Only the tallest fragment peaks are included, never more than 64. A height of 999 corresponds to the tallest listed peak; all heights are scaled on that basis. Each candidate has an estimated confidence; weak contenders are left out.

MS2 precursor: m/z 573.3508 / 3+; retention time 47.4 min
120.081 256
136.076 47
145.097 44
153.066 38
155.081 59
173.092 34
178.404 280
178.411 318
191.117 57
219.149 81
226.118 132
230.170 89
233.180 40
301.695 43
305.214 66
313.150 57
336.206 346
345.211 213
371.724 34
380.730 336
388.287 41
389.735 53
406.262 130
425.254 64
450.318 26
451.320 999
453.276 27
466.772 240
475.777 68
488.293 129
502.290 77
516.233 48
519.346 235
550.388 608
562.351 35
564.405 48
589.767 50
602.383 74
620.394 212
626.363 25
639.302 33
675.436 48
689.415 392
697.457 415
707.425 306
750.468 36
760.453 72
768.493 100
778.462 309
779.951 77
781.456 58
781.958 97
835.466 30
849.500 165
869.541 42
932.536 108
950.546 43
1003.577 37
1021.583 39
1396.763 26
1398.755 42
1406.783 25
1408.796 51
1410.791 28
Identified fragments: 120.081 is imm F | 145.097 is int AT-CO | 155.081 is int AT-H2O | 173.092 is int AT | 305.214 is whole tag | 406.262 is b1 | 451.320 is y1 | 519.346 is b2 | 550.388 is y2 | 602.383 is b3-H2O | 620.394 is b3 | 689.415 is b4-H2O | 697.457 is y3 | 707.425 is b4 | 750.468 is a5 | 760.453 is b5-H2O | 768.493 is y4 | 778.462 is b5 | 849.500 is b6 | 869.541 is y5 | 932.536 is b7-H2O | 950.546 is b7 | 1003.577 is b8-H2O | 1021.583 is b8
Rank 1: [TMTpro]-TITSAATAFVK[TMTpro] [99%]
Modifications: a TMTpro tag on the N-terminus and a TMTpro tag on K11
Chemical formula: C66[13C]14H134N14[15N]4O22
Monoisotopic mass: 1717.0271 Da
Precursor mass error: +2.0 ppm
Share of listed intensity explained: 57%
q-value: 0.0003
Organism: Homo sapiens
Observed mass: 1717.031 Da
Order not fixed by the main ion series: none

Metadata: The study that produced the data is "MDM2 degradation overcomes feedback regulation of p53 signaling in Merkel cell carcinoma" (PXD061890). The analysed material came from Homo sapiens. Enzymatic digestion was performed using trypsin. Precursors were fragmented using HCD; instrument: Orbitrap Fusion Lumos.